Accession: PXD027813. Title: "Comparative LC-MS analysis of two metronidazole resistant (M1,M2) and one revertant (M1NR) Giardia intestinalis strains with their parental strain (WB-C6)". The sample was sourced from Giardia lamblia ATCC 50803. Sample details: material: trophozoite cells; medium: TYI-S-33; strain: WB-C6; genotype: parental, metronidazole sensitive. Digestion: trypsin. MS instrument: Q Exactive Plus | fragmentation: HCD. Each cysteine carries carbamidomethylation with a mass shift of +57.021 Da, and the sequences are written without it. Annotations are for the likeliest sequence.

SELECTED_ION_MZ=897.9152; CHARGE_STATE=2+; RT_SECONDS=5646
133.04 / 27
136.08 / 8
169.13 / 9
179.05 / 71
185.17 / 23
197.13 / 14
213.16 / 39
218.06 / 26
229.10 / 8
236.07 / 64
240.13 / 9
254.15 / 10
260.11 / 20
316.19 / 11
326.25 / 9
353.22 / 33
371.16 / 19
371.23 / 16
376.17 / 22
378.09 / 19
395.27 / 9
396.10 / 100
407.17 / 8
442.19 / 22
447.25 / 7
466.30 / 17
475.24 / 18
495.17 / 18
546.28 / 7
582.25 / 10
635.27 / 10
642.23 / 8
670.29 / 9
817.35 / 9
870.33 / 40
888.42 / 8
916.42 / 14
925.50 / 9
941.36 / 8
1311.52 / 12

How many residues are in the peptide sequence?
A total of 17 residues.

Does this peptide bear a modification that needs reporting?
The answer is no.

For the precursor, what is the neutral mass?
1793.816 Da, from (m/z − 1.00728) × 2.

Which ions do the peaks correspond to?
y3: 396.10
y1: 179.05
y2: 236.07
y7: 870.33
b2: 213.16
immonium C(cam): 133.04
y2-H2O: 218.06
a2: 185.17
PSADA internal: 442.19
PMF internal: 376.17
VC internal: 260.11
PSAD internal: 371.16
y3-H2O: 378.09
PMFV internal: 475.24
y4: 495.17
b5-H2O: 466.30
y12: 1311.52
PMFVC internal: 635.27
b4-H2O: 395.27
b10: 925.50
b3: 326.25
FVC internal: 407.17
PM internal: 229.10

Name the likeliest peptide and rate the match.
{"VIISAPSADAPMFVCGC": 0.99}

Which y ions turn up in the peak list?
y1, y2, y3, y4, y7 and y12.

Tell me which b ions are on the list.
b2, b3 and b10.

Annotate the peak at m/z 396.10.
The ion y3 gives the peak at m/z 396.10; it corresponds to the last 3 residues (CGC), charge 1+.